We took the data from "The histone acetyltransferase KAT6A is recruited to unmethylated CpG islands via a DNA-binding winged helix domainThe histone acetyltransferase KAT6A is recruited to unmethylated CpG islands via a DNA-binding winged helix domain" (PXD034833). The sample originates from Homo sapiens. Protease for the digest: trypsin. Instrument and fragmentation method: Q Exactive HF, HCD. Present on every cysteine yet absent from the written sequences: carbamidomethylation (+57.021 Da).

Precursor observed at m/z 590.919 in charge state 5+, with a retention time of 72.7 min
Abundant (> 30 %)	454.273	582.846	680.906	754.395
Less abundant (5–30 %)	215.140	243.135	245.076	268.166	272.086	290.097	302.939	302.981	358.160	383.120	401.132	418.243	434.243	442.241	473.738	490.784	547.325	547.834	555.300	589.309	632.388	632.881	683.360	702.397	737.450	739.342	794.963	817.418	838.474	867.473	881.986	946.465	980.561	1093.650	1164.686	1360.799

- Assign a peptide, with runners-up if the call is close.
  * NKQAFLDELESSDLPVALLLAQHKDR (0.99)

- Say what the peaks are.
  680.91 y_12++
582.85 y_10++
754.40 y_6
454.27 y_12+++
946.47 b_8
867.47 y_7
632.39 y_11++
881.99 y_16++
589.31 b_5
490.78 y_8++
980.56 y_8
245.08 internal DE
547.33 y_9++
290.10 internal SSD
215.14 internal EL-CO
555.30 y_4
702.40 b_6
817.42 b_7
434.24 y_7++
442.24 b_4
272.09 internal SSD-H2O
683.36 y_5
268.17 internal PVA
358.16 internal LDE
243.14 internal EL
794.96 y_14++
838.47 y_15++
1093.65 y_9
1164.69 y_10
473.74 b_8++
1360.80 y_12
737.45 y_13++
739.34 b_13++
418.24 y_3

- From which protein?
  CDK-activating kinase assembly factor MAT1 (MNAT1, P51948), residues 179 to 204.

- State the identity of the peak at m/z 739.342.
  The peak at m/z 739.342 belongs to b_13++, i.e. the first 13 residues (NKQAFLDELESSD), charge 2+.

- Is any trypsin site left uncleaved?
  2; cleavage was missed after K2 and K24.